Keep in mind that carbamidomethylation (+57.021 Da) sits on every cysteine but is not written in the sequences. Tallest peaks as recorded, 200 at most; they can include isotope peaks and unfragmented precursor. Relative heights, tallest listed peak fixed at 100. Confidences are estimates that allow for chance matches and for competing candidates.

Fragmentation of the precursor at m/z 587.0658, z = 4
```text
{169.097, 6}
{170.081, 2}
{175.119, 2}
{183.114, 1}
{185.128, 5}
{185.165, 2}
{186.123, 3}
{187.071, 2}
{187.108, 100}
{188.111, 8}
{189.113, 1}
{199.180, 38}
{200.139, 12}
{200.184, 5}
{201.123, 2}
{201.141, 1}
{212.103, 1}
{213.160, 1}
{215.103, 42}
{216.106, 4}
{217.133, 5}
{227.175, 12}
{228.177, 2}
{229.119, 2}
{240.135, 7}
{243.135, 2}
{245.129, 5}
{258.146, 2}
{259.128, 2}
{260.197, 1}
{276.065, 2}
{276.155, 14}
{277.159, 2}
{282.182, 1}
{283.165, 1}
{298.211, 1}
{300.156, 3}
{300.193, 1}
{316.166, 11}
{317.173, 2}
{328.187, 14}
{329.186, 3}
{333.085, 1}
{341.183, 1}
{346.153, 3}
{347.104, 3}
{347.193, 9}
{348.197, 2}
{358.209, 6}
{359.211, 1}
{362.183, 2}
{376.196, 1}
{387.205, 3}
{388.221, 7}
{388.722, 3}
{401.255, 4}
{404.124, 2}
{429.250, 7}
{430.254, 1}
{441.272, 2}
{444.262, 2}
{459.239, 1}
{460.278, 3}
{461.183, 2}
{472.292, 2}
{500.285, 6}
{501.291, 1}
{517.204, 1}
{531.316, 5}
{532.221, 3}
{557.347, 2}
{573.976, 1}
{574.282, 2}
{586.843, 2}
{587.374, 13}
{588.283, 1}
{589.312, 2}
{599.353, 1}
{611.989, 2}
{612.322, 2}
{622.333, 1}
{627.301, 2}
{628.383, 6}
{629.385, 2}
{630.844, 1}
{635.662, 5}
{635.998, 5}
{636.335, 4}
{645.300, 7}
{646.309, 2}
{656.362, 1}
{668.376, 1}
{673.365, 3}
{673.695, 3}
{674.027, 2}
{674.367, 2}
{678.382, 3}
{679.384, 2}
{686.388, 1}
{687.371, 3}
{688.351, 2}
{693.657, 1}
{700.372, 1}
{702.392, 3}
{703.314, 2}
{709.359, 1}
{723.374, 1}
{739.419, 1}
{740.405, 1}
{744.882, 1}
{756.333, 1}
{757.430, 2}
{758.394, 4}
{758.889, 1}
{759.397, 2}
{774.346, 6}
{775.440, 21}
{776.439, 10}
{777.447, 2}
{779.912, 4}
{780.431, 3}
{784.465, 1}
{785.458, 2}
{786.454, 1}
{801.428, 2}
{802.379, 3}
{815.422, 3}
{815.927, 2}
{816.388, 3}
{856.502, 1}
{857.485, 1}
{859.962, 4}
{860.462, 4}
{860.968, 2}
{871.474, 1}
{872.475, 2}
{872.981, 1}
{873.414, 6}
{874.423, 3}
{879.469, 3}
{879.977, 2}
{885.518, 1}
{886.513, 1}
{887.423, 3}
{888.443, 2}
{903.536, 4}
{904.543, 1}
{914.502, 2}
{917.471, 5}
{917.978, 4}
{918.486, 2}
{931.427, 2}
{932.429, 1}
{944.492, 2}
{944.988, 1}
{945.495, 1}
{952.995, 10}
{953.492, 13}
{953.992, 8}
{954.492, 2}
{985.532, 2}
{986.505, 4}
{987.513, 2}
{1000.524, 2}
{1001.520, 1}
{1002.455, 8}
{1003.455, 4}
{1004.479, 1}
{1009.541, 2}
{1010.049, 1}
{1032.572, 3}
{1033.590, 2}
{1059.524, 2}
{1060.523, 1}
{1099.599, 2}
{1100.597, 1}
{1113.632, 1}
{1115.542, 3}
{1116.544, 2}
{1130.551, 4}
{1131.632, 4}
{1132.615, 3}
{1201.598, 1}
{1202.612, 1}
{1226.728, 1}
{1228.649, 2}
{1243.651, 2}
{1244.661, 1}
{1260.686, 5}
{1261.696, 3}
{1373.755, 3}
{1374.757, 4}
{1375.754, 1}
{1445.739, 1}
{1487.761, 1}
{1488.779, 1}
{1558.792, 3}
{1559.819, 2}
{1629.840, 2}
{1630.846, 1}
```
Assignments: 276.16 -> y(2), 347.19 -> y(3), 460.28 -> y(4), 531.32 -> y(5), 678.38 -> y(6), 775.44 -> y(7), 388.22 -> y(7)++, 903.54 -> y(8), 1032.57 -> y(9), 1131.63 -> y(10), 1260.69 -> y(11), 630.84 -> y(11)++, 1373.76 -> y(12), 859.96 -> y(15)++, 917.47 -> y(16)++, 611.99 -> y(16)+++, 953.00 -> y(17)++, 635.66 -> y(17)+++, 1009.54 -> y(18)++, 673.37 -> y(18)+++, 215.10 -> b(2), 328.19 -> b(3), 441.27 -> b(4), 1099.60 -> b(20)++, 258.15 -> y(2)-H2O, 259.13 -> y(2)-NH3, 757.43 -> y(7)-H2O, 885.52 -> y(8)-H2O, 1113.63 -> y(10)-H2O, 1243.65 -> y(11)-NH3, 622.33 -> y(11)-NH3++, 944.49 -> y(17)-NH3++, 1000.52 -> y(18)-H2O++, 187.11 -> a(2), 300.19 -> a(3), 185.13 -> int(IA), 185.17 -> int(VI-CO), 186.12 -> int(GK), 187.07 -> int(AD), 199.18 -> int(II-CO), 200.14 -> int(AK), 201.12 -> int(EV-CO), 213.16 -> int(VI), 217.13 -> int(PF-CO), 227.18 -> int(II), 229.12 -> int(EV), 243.14 -> int(IE), 245.13 -> int(PF), 276.07 -> int(DC), 298.21 -> int(IIA), 300.16 -> int(IAD), 316.17 -> int(PFA), 333.09 -> int(DCG), 346.15 -> int(CGK), 347.10 -> int(ADC), 404.12 -> int(ADCG), 429.25 -> int(PFAI), 444.26 -> int(KPFA), 459.24 -> int(CGKI), 461.18 -> int(DCGK), 500.29 -> int(PFAIA), 628.38 -> int(PFAIAK), 188.11 -> a(2) 13C, 189.11 -> a(2) 13C2, 200.18 -> int(II-CO) 13C, 201.14 -> int(AK) 13C, 216.11 -> b(2) 13C, 228.18 -> int(II) 13C, 277.16 -> y(2) 13C, 348.20 -> y(3) 13C, 388.72 -> y(7)++ 13C, 430.25 -> int(PFAI) 13C, 501.29 -> int(PFAIA) 13C, 612.32 -> y(16)+++ 13C, 629.39 -> int(PFAIAK) 13C, 636.00 -> y(17)+++ 13C, 636.34 -> y(17)+++ 13C2, 673.70 -> y(18)+++ 13C, 674.03 -> y(18)+++ 13C2, 674.37 -> y(18)+++ 13C3, 679.38 -> y(6) 13C, 776.44 -> y(7) 13C, 777.45 -> y(7) 13C2, 860.46 -> y(15)++ 13C, 860.97 -> y(15)++ 13C2, 904.54 -> y(8) 13C, 917.98 -> y(16)++ 13C, 918.49 -> y(16)++ 13C2, 944.99 -> y(17)-NH3++ 13C, 945.50 -> y(17)-NH3++ 13C2, 953.49 -> y(17)++ 13C, 953.99 -> y(17)++ 13C2, 954.49 -> y(17)++ 13C3, 1010.05 -> y(18)++ 13C, 1244.66 -> y(11)-NH3 13C, 1261.70 -> y(11) 13C, 1374.76 -> y(12) 13C, 1375.75 -> y(12) 13C2
Candidate sequences:
- DVIIADCGKIEVEKPFAIAKE	firm, 99%
Modifications: only the fixed ones | Calculated monoisotopic mass: 2344.2348 Da | Mass error: -0.3 ppm | Bond coverage: 17 of 20 | Protein match: Peptidyl-prolyl cis-trans isomerase B (PPIB, P23284) | Neutral mass: 2344.234 Da | Residues the ladder does not order: D1-V2, C7-K9

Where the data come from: The sample was prepared from Homo sapiens. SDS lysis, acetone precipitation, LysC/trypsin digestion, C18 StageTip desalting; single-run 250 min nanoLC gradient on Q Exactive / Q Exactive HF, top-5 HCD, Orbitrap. The sample: material: high-grade serous ovarian tumour tissue; clinical group: high-grade serous ovarian cancer. Spectra were acquired by HCD fragmentation.